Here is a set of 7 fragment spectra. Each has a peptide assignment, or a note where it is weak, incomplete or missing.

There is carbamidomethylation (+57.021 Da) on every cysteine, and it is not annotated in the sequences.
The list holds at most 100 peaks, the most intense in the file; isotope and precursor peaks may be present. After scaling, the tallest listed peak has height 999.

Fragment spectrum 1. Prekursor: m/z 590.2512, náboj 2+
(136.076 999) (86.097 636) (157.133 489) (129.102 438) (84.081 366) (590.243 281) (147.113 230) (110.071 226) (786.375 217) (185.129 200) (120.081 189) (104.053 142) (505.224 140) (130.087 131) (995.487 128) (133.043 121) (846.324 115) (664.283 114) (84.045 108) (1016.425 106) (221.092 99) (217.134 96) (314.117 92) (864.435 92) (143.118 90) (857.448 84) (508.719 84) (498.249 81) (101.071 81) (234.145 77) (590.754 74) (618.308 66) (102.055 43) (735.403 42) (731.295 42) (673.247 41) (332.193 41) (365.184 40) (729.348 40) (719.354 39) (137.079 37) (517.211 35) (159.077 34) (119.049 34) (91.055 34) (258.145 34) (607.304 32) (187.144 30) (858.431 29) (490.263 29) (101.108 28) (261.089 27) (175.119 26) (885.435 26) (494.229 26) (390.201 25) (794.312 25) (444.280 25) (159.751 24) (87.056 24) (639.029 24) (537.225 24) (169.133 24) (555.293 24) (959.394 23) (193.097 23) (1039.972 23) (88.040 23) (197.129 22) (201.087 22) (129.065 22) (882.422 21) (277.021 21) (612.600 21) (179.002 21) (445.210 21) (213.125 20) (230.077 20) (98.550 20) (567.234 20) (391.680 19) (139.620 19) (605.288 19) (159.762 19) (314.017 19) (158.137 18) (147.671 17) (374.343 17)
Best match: YGLDSDLSCK with a sodium ion in place of a proton (+21.982 Da) (unlocalised) 65%
Precursor neutral mass: 1178.488 Da
Ion assignments: 84.081 [Imm-K-NH3] | 86.097 [Imm-L/I] | 88.040 [Imm-D] | 101.108 [Imm-K] | 129.102 [y1-H2O] | 130.087 [y1-NH3] | 133.043 [Imm-C(cam)] | 136.076 [Imm-Y] | 137.079 [Imm-Y M+1] | 147.113 [y1] | 193.097 [a2] | 221.092 [b2] | 508.719 [y9(2+)] | 673.247 [b6] | 731.295 [y6] | 846.324 [y7] | 959.394 [y8] | 1016.425 [y9]

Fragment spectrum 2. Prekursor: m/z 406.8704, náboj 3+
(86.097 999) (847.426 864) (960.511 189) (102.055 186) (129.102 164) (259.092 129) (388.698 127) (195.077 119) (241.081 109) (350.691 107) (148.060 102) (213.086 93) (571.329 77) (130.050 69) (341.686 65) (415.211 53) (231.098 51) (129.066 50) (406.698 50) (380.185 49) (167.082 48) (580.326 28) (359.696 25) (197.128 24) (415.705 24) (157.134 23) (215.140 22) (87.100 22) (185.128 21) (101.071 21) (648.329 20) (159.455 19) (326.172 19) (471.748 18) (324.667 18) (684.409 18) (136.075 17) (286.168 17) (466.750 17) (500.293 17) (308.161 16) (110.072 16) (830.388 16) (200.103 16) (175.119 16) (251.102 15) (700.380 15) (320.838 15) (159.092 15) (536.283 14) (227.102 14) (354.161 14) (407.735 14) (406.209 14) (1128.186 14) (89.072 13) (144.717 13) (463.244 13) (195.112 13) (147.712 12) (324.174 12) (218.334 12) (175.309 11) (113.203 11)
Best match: none found
Precursor neutral mass: 1217.589 Da

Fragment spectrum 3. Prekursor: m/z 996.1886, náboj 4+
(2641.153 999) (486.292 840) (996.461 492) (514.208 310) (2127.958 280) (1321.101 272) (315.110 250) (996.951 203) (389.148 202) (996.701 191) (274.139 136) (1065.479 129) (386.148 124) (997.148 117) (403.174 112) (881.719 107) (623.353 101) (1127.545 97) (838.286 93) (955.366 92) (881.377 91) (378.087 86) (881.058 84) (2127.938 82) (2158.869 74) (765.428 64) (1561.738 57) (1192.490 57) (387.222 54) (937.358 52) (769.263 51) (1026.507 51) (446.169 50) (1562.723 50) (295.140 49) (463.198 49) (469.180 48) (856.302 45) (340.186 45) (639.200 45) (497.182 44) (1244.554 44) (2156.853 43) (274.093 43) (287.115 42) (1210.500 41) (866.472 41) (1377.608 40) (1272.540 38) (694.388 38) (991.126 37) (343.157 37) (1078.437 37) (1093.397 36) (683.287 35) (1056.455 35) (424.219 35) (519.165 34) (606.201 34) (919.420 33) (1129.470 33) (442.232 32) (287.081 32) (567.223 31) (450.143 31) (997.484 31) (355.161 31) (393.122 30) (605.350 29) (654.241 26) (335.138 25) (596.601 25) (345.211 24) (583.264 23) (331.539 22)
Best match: DLCGCYSVSSVLPGCAQPW(diox)NHGETFTCTAAHPELK 85%
Calculated monoisotopic mass: 3980.7226 Da; Error: +0.7 ppm; Explained intensity: 62%; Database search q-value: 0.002; Precursor neutral mass: 3980.725 Da
Ion assignments: 274.139 [int. SVS] | 315.110 [int. PGC] | 340.186 [int. PEL] | 378.087 [int. CGC] | 386.148 [int. PGCA] | 387.222 [int. SSVL] | 389.148 [b3] | 446.169 [b4] | 486.292 [y4] | 514.208 [int. PGCAQ] | 605.350 [y5-H2O] | 606.201 [b5] | 623.353 [y5] | 694.388 [y6] | 765.428 [y7] | 769.263 [b6] | 838.286 [b7-H2O] | 856.302 [b7] | 866.472 [y8] | 881.058 [y23(3+)] | 937.358 [b8-H2O] | 955.366 [b8] | 1026.507 [y9] | 1127.545 [y10] | 1210.500 [b11-H2O] | 1272.540 [y22(2+)] | 1321.101 [y23(2+)] | 1377.608 [y24(2+)] | 1561.738 [y14] | 2127.958 [y18] | 2641.153 [y23]

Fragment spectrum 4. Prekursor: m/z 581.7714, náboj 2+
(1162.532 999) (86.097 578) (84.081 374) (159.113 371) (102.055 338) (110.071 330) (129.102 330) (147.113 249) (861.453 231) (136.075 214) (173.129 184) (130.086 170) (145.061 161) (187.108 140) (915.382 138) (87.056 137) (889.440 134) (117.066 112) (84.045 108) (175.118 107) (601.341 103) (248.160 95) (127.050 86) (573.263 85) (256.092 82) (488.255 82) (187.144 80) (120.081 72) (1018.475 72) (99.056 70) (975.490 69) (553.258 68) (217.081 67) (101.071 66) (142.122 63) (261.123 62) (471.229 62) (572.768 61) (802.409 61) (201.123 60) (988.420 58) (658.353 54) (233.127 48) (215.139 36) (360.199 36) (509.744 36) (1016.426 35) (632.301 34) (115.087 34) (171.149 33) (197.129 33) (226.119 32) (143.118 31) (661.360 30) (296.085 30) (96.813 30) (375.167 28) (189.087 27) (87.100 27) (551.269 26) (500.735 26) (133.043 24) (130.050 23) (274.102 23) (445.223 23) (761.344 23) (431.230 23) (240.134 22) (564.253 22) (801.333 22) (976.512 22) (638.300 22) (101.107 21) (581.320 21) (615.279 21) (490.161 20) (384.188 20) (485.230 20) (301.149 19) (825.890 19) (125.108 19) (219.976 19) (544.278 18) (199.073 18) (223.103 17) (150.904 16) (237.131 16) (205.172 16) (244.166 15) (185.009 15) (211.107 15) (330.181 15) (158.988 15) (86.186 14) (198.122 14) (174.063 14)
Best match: unidentified
Precursor neutral mass: 1161.528 Da

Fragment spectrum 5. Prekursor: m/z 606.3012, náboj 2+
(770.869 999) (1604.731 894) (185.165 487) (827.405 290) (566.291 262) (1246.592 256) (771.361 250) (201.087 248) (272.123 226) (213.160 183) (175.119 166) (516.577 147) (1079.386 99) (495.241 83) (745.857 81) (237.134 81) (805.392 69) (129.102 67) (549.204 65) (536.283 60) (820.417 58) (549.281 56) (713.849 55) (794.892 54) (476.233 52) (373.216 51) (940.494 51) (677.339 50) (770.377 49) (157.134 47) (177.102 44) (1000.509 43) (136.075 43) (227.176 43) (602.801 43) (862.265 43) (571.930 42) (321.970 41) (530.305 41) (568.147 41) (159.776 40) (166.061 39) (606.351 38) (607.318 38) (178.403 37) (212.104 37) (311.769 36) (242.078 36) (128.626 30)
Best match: AEAIGYAYPTR 90%
Calculated monoisotopic mass: 1210.5982 Da; Error: -8.6 ppm; Explained intensity: 19%; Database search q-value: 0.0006; Protein: UPF0764 protein C16orf89 (C16orf89, Q6UX73); Position in protein: 238-248; Organism: Homo sapiens; Precursor neutral mass: 1210.588 Da
Ion assignments: 136.075 [Imm-Y] | 175.119 [y1] | 201.087 [b2] | 272.123 [b3] | 373.216 [y3] | 536.283 [y4] | 770.377 [y6] | 827.405 [y7] | 940.494 [y8]

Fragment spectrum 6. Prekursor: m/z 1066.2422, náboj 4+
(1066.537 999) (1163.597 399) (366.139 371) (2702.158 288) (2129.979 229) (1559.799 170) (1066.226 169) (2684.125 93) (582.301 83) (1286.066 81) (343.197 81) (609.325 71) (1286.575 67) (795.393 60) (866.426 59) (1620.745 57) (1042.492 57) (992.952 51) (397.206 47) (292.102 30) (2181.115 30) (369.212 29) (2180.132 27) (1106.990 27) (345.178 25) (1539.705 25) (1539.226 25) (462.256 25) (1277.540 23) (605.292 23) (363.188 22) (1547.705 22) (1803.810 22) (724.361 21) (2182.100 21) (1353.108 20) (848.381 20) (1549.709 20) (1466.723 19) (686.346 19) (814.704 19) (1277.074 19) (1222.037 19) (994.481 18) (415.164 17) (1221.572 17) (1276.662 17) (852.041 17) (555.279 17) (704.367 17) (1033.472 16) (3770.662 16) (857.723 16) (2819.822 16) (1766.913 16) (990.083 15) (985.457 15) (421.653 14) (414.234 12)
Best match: ECCEKPLLEKSHCIAEVENDEMPADLPSLAADFVESK picked at isotope +1 90%
Calculated monoisotopic mass: 4259.9371 Da; Explained intensity: 44%; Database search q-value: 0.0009; Protein: Albumin (ALB, P02768); Position in protein: 301-337; Organism: Homo sapiens; Precursor neutral mass: 4260.940 Da (M+1 peak)
Ion assignments: 343.197 [int. SLAA] | 345.178 [y3-H2O] | 363.188 [y3] | 369.212 [int. PSLA] | 397.206 [int. PADL] | 415.164 [int. MPAD] | 462.256 [y4] | 555.279 [int. PSLAAD] | 582.301 [y11(2+)] | 609.325 [y5] | 724.361 [y6] | 795.393 [y7] | 814.704 [b20(3+)] | 857.723 [b21(3+)] | 866.426 [y8] | 992.952 [b16(2+)] | 1033.472 [b26(3+)] | 1042.492 [b17(2+)] | 1163.597 [y11] | 1277.074 [b21-H2O(2+)] | 1277.540 [b21-NH3(2+)] | 1286.066 [b21(2+)] | 1286.575 [b21(2+) M+1] | 1559.799 [y15] | 2684.125 [b22-H2O] | 2702.158 [b22]

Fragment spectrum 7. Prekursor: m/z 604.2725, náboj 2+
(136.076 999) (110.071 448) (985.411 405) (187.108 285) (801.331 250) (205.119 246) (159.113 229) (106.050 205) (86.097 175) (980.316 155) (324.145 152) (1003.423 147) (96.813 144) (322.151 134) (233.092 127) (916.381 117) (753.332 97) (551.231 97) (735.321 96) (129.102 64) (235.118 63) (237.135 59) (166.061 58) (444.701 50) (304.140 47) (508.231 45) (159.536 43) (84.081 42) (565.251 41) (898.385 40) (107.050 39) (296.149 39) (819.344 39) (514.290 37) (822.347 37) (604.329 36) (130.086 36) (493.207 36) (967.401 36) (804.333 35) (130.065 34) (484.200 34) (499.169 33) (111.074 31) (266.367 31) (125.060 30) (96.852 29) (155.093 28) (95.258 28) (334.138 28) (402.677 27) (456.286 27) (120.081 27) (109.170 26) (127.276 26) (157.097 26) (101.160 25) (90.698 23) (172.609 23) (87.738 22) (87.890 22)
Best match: SPHWGSTYSVS 99%
Calculated monoisotopic mass: 1206.5306 Da; Error: -0.1 ppm; Explained intensity: 60%; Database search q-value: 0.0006; Protein: Prostaglandin-H2 D-isomerase (PTGDS, P41222); Position in protein: 109-119; Organism: Homo sapiens; Precursor neutral mass: 1206.530 Da
Ion assignments: 106.050 [y1] | 110.071 [Imm-H] | 111.074 [Imm-H M+1] | 136.076 [Imm-Y] | 157.097 [a2] | 187.108 [y2-H2O] | 205.119 [y2] | 235.118 [int. PH] | 296.149 [int. HW-CO] | 304.140 [b3-H2O] | 322.151 [b3] | 324.145 [int. HW] | 493.207 [b9-H2O(2+)] | 508.231 [b4] | 565.251 [b5] | 735.321 [b7-H2O] | 753.332 [b7] | 898.385 [b8-H2O] | 985.411 [b9-H2O] | 1003.423 [b9]

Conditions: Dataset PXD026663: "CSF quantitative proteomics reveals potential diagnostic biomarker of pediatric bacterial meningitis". Species: Homo sapiens. The digesting enzyme was trypsin. The peptides were measured on Q Exactive. Charge deconvolution was applied to those fragments whose charge was readable.